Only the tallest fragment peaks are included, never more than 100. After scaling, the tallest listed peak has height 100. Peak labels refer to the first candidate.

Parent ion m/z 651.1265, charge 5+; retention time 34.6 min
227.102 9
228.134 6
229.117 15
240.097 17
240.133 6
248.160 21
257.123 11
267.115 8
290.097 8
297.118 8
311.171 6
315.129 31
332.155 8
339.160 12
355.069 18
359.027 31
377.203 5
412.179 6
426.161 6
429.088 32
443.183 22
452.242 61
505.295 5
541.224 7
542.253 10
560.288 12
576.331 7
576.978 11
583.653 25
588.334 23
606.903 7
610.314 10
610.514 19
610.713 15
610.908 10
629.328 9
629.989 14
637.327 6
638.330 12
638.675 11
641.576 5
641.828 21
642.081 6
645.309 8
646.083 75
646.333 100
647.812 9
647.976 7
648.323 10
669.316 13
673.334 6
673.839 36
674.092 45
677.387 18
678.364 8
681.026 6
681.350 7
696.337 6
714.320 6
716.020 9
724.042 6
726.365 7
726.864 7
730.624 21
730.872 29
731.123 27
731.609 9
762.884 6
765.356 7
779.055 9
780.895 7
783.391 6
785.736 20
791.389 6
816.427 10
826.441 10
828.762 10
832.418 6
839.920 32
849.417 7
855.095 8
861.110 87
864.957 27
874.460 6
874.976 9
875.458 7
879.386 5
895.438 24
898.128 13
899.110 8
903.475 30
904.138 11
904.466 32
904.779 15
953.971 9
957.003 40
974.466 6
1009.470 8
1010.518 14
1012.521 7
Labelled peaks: y24³⁺ = 861.110; y8²⁺ = 452.242; y18²⁺ = 957.003; y25³⁺ 13C = 904.466; b3 = 315.129; y8 = 903.475; y16²⁺ = 864.957; b4 = 443.183; y2 = 248.160; y22³⁺ = 785.736; y6 = 677.387; int(PEGQEK) = 669.316; y10²⁺ = 560.288; y18³⁺ = 638.330; y16³⁺ = 576.978; y25³⁺ = 904.138; b5 = 542.253; y23³⁺ = 828.762; y15²⁺ = 816.427; b3-H2O = 297.118; y19-NH3²⁺ = 1012.521; y5 = 576.331; int(PEGQE) = 541.224; y19³⁺ = 681.026; y12-NH3²⁺ = 673.334; int(PEGQ) = 412.179; y20³⁺ = 724.042; b4-NH3 = 426.161; b8-H2O = 879.386; y4 = 505.295; y3 = 377.203
Suggested sequence: DAQQVEPEGQEKPSPAVVRSTDPETAKETK
Confidence in the match: 99%
Other contenders: none
Modified residues: none
Formula: C136H223N39O53
Calculated monoisotopic mass: 3250.5953 Da
Error: +0.2 ppm
Matched intensity: 35%
Bond coverage: 18 of 29
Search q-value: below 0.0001
Protein match: Protein PRRC2C (Prrc2c, Q3TLH4)
Protein positions: 2082-2111
Taxon: Mus musculus
Measured neutral mass: 3250.596 Da

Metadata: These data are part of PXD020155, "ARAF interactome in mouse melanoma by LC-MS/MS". The specimen is from Mus musculus. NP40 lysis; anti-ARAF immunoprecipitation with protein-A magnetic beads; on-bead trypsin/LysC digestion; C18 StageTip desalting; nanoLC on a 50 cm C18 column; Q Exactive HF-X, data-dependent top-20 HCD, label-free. The sample: strain: NRAS-mutated mouse melanoma cells; material: cultured melanoma cells; medium: HAM F-12 with 10% fetal bovine serum; extract: anti-ARAF immunoprecipitation, on-bead tryptic digest. The peptides come from proteins digested with trypsin. Instrument: Q Exactive HF-X, HCD.